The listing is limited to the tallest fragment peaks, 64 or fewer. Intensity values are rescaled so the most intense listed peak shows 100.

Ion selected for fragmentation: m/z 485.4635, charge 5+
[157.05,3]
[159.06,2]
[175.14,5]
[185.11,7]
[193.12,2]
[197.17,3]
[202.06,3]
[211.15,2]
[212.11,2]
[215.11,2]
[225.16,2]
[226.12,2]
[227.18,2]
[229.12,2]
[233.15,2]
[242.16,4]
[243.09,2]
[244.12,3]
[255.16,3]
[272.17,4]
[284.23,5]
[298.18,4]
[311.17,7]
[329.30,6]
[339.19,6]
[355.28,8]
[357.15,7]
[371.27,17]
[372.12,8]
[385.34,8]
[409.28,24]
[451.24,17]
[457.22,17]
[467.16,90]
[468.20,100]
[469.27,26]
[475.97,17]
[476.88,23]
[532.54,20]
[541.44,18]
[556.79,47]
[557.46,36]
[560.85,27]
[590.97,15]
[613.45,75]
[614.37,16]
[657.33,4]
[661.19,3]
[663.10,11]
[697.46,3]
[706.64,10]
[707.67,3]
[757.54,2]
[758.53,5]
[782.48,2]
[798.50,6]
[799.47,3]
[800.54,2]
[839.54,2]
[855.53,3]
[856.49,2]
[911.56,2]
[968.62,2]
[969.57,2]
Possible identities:
1) IALQDKEITSVLSNLHES[Formyl]NKR, probability 45%
2) IALQDKEITSVLS[Formyl]NLHESNKR, probability 30%
3) IALQDKEITSVLSNLHESNK[Formyl]R, probability 10%
Localization is not certain.
Protein: Transcription regulatory protein SNF12 (SNF12, P53628); Position in protein: 480-500; Neutral mass: 2422.281 Da
Fragment ions, taking the likeliest candidate:
[157.05,3] = unknown
[159.06,2] = unknown
[175.14,5] = y1
[185.11,7] = b2
[193.12,2] = unknown
[197.17,3] = unknown
[202.06,3] = unknown
[211.15,2] = unknown
[212.11,2] = unknown
[215.11,2] = unknown
[225.16,2] = unknown
[226.12,2] = unknown
[227.18,2] = unknown
[229.12,2] = unknown
[233.15,2] = unknown
[242.16,4] = unknown
[243.09,2] = unknown
[244.12,3] = unknown
[255.16,3] = unknown
[272.17,4] = unknown
[284.23,5] = unknown
[298.18,4] = b3
[311.17,7] = unknown
[329.30,6] = unknown
[339.19,6] = unknown
[355.28,8] = unknown
[357.15,7] = unknown
[371.27,17] = unknown
[372.12,8] = unknown
[385.34,8] = unknown
[409.28,24] = b4-NH3 or y10^3+
[451.24,17] = unknown
[457.22,17] = unknown
[467.16,90] = unknown
[468.20,100] = unknown
[469.27,26] = unknown
[475.97,17] = unknown
[476.88,23] = unknown
[532.54,20] = y4
[541.44,18] = b5
[556.79,47] = y9^2+
[557.46,36] = unknown
[560.85,27] = unknown
[590.97,15] = b11-H2O^2+
[613.45,75] = y10^2+
[614.37,16] = unknown
[657.33,4] = unknown
[661.19,3] = unknown
[663.10,11] = y11^2+
[697.46,3] = unknown
[706.64,10] = y12^2+
[707.67,3] = unknown
[757.54,2] = unknown
[758.53,5] = unknown
[782.48,2] = unknown
[798.50,6] = unknown
[799.47,3] = unknown
[800.54,2] = unknown
[839.54,2] = unknown
[855.53,3] = unknown
[856.49,2] = unknown
[911.56,2] = unknown
[968.62,2] = unknown
[969.57,2] = unknown

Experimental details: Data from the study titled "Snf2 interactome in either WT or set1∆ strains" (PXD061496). The sample originates from Saccharomyces cerevisiae. The sample: material: Snf2-GFP affinity purification; extract: GFP nanobody pull-down, in-gel trypsin digest. Digestion of the proteins employed trypsin. The data come from Orbitrap Fusion. MS2 resolution: low (0.5 m/z tolerance).